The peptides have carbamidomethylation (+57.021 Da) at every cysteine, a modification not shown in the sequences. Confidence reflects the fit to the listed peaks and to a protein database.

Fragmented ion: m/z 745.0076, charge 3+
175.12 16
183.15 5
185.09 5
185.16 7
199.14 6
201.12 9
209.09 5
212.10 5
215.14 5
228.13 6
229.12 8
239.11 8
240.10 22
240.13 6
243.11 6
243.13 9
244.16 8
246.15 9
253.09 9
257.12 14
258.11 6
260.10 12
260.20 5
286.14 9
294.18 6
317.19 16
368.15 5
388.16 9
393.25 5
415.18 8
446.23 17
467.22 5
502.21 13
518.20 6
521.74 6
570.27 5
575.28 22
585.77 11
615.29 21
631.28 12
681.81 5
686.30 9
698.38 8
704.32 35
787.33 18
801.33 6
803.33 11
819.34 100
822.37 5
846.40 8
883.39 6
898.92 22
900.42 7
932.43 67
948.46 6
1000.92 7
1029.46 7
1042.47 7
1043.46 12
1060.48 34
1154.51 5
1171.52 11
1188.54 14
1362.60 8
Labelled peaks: y1 +R (175.12), y2 +A (246.15), y3 +A (317.19), y4 +E (446.23), y5 +E (575.28), y6 +E (704.32), y7 +D (819.34), y8 +L (932.43), y9 +Q (1060.48), y10 +Q (1188.54), b4 (518.20), b5 +I (631.28), b7 +GD (803.33), y6-H2O (686.30), y7-H2O (801.33), y9-H2O (1042.47), y9-NH3 (1043.46), y9-H2O^2 (521.74), y10-NH3 (1171.52), y10-H2O^2 (585.77), b2-CH4SO (212.10), DL-CO internal (201.12), LE-CO internal (215.14), NI internal (228.13), DL internal (229.12), EQ-H2O internal (240.10), QN internal (243.11), LE internal (243.13), QQ internal (257.12), EQ internal (258.11), IGD internal (286.14), GDLE internal (415.18)
Best candidate: M[Oxidation]QQNIGDLEQQLDEEEAAR [firm]
Modifications: oxidation on M1 | Chemical formula: C89H145N27O38S | Theoretical neutral mass: 2231.9965 Da | Mass error: +2.0 ppm | Backbone bonds with an ion: 13 of 18 | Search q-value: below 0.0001 | Protein: Myosin-9 (MYH9, A0A671YF00) | Location: 953-971 | Residues the ladder does not order: M1-N4, G6-D7, L8-E9

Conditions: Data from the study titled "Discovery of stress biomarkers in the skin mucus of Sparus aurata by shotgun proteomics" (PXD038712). The analysed material came from Sparus aurata. Experimental condition: material: skin mucus; treatment: hypoxia. Digested with trypsin. The spectra were recorded on Q Exactive.